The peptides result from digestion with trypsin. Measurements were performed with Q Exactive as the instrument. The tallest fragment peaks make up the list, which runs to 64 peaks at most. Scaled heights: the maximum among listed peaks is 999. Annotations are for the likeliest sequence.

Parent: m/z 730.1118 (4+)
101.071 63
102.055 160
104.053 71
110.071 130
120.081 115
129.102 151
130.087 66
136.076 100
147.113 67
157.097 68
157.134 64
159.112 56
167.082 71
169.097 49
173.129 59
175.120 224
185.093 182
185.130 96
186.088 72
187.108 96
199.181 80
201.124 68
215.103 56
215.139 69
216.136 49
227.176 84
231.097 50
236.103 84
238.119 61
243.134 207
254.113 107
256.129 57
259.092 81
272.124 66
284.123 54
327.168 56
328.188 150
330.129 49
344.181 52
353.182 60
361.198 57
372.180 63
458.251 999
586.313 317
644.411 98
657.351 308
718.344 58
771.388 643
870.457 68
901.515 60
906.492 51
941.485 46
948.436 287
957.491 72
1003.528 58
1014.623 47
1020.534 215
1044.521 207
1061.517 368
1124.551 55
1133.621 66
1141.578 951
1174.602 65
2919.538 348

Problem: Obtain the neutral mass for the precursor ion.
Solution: The value is 2916.418 Da, the product of (m/z − 1.00728) and 4.

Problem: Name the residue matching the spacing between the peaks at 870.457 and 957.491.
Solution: Subtraction gives 87.034, which matches the residue mass of serine (S) (87.032).

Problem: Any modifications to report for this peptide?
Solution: None.

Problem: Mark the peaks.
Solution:
- y1 +R, 175.120
- y2 +W, 361.198
- y3 +P, 458.251
- y4 +Q, 586.313
- y5 +A, 657.351
- y6 +N, 771.388
- y7 +V, 870.457
- y8 +S, 957.491
- y9 +S, 1044.521
- y10 +P, 1141.578
- b2 +IS, 201.124
- b6, 718.344
- b8 +TE, 948.436
- b9 +I, 1061.517
- b10 +L, 1174.602
- y10-17, 1124.551
- a2, 173.129
- internal PS-28, 157.097
- internal SV-28, 159.112
- internal PS-18, 167.082
- internal AP, 169.097
- internal PS, 185.093
- internal NA, 186.088
- internal SV, 187.108
- internal IL-28, 199.181
- internal EI-28, 215.139
- internal SK, 216.136
- internal IL, 227.176
- internal TE, 231.097
- internal APS-18, 238.119
- internal EI, 243.134
- internal PSS-18, 254.113
- internal APS, 256.129
- internal EE, 259.092
- internal PSS, 272.124
- internal EEA, 330.129
- internal TEI, 344.181
- internal LEE, 372.180
- immonium Q, 101.071
- immonium E, 102.055
- immonium M, 104.053

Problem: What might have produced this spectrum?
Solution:
- ISKEEMTEILEEATTAPSSVNAQPWR: 99%

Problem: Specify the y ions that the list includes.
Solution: y1, y2, y3, y4, y5, y6, y7, y8, y9 and y10.